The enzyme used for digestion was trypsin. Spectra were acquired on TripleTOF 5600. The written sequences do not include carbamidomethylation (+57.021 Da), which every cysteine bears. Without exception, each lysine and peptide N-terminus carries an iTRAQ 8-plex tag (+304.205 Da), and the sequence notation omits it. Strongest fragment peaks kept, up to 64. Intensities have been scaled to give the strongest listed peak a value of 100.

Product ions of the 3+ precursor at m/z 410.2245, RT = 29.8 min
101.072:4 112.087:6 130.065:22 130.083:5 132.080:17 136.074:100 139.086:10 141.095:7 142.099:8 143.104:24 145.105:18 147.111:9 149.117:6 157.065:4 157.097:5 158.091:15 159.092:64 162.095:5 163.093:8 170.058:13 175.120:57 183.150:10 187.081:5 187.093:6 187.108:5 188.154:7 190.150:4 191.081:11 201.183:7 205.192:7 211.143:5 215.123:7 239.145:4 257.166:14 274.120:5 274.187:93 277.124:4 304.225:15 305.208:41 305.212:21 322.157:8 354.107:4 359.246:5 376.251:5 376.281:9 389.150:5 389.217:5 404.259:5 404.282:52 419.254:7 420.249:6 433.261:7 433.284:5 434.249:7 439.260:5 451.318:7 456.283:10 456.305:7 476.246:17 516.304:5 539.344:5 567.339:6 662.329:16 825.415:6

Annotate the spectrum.
| m/z | ion |
|---|---|
| 112.087 | imm. R-NH3 |
| 136.074 | imm. Y |
| 158.091 | y1-NH3 |
| 159.092 | imm. W |
| 175.120 | y1 |
| 274.120 | internal-WS |
| 274.187 | y2 |
| 305.212 | intact tag |
| 376.281 | a1 |
| 389.217 | y3 |
| 404.282 | b1 |
| 476.246 | y4 |
| 539.344 | a2 |
| 567.339 | b2 |
| 662.329 | y5 |

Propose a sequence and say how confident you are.
  VYWSDVR (prob. 0.99)

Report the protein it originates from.
EGF-like domain-containing protein (LRP1, A0ABI7YCZ1), residues 1629 to 1635.

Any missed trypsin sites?
Missed sites: 0.

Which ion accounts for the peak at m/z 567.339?
m/z: 567.339 | Ion: b2 | Description: the first 2 residues (VY), charge 1+